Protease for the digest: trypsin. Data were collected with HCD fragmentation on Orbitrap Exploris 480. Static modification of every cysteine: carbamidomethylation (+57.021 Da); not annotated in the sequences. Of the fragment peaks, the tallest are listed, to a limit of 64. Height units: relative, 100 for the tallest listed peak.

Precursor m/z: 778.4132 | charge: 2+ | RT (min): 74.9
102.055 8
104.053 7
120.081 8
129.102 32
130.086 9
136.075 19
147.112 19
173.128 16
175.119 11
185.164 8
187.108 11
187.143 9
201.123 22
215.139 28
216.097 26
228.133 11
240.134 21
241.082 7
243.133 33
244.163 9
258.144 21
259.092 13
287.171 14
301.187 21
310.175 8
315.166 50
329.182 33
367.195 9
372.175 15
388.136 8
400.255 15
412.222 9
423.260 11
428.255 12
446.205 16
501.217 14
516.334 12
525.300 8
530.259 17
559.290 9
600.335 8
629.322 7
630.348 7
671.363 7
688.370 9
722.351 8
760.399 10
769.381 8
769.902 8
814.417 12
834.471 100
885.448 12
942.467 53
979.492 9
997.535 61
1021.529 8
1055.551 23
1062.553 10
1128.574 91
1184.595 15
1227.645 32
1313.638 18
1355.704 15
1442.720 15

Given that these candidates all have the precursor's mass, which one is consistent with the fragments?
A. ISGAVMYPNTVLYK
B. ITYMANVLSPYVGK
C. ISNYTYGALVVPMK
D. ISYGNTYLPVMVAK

A fits best. Matching b and y ions: 15 for A, 3 for B, 5 for C and 4 for D.

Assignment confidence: 99%
Interpreted peaks: [(104.053, "imm. M"), (129.102, "y1-H2O+"), (130.086, "y1-NH3+"), (136.075, "imm. Y"), (147.112, "y1+"), (173.128, "a2+"), (201.123, "b2+"), (216.097, "internal-NT"), (228.133, "internal-GAV"), (240.134, "b3-H2O+"), (258.144, "b3+"), (301.187, "a4+"), (310.175, "y2+"), (315.166, "internal-NTV"), (329.182, "b4+"), (400.255, "a5+"), (412.222, "internal-PNTV"), (423.260, "y3+"), (428.255, "b5+"), (525.300, "internal-PNTVL"), (559.290, "b6+"), (688.370, "internal-PNTVLY"), (722.351, "b7+"), (769.902, "parent-NH3++"), (834.471, "y7+"), (997.535, "y8+"), (1128.574, "y9+"), (1227.645, "y10+"), (1355.704, "y12+"), (1442.720, "y13+")]
Probable second peptide in the scan: IEEELGANAVYGYK [z=2] - b2+ 243.133, y3+ 367.195, b3+ 372.175, b4+ 501.217, y4+ 530.259, y8+ 885.448, y9+ 942.467, y10+ 1055.551, y11+ 1184.595, y12+ 1313.638